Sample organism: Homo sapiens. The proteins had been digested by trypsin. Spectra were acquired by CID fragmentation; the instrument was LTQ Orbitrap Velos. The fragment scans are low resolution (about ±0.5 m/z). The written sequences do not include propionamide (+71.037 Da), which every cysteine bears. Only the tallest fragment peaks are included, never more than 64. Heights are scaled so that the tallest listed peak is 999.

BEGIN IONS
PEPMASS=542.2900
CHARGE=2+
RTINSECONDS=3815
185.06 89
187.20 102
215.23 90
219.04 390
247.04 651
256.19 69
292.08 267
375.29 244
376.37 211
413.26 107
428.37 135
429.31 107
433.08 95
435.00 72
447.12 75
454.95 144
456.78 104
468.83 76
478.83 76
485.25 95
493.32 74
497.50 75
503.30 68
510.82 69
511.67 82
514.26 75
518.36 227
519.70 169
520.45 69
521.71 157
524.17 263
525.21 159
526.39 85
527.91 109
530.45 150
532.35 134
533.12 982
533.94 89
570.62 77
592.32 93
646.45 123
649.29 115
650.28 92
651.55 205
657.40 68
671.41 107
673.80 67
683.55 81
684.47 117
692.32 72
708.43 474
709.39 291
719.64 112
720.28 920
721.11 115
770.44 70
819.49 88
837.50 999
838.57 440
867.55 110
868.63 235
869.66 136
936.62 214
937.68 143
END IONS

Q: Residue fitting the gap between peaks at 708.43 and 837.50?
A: gap=129.07; residue=glutamate (E); residue mass=129.04

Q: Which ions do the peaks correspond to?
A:
247.04 y2
375.29 y3
651.55 y5
708.43 y6
837.50 y7
518.36 a5
819.49 b7-H2O or y7-H2O
936.62 b8 or y8
533.12 prec-H2O(2+)
838.57 y7 13C

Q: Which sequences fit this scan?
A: FVEGLYKVE (0.90); FVEGIYKVE (0.05)